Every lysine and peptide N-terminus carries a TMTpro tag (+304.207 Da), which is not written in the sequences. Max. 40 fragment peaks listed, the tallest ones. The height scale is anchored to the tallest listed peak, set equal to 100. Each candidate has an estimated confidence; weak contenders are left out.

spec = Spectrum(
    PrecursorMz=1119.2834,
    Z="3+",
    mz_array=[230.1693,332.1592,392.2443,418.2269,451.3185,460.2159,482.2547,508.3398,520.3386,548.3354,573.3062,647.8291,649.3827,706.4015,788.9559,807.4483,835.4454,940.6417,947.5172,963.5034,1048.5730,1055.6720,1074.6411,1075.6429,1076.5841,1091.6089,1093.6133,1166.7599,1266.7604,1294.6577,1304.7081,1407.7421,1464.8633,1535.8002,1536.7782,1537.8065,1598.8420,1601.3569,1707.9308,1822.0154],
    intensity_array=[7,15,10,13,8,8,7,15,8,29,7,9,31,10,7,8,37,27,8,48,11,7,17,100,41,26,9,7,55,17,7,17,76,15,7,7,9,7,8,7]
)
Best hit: SGVTGEQIW[+31.9898]LQINEPTPNDKGK [0.90]
Modified residues: dioxidation on W9 | Formula: C129[13C]21H242N32[15N]6O47 | Error: +1.3 ppm | Bond coverage: 17 of 21 | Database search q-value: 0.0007 | Source protein: Myomesin-1 (Myom1, Q62234) | Location: 1489-1510 | Neutral mass: 3354.828 Da
Fragment assignments: 451.3185 y1 | 508.3398 y2 | 940.6417 y3 | 1055.6720 y4 | 1266.7604 y6 | 1464.8633 y8 | 1707.9308 y10 | 392.2443 b1 | 548.3354 b3 | 649.3827 b4 | 706.4015 b5 | 835.4454 b6 | 963.5034 b7 | 1076.5841 b8 | 1294.6577 b9 | 1407.7421 b10 | 1535.8002 b11 | 520.3386 a3 | 807.4483 a6 | 332.1592 internal-IW[+31.9898] | 460.2159 internal-QIW[+31.9898]

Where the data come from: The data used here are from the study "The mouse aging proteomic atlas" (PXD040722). Source organism: Mus musculus. The digestion used trypsin. The instrument was Orbitrap Fusion Lumos.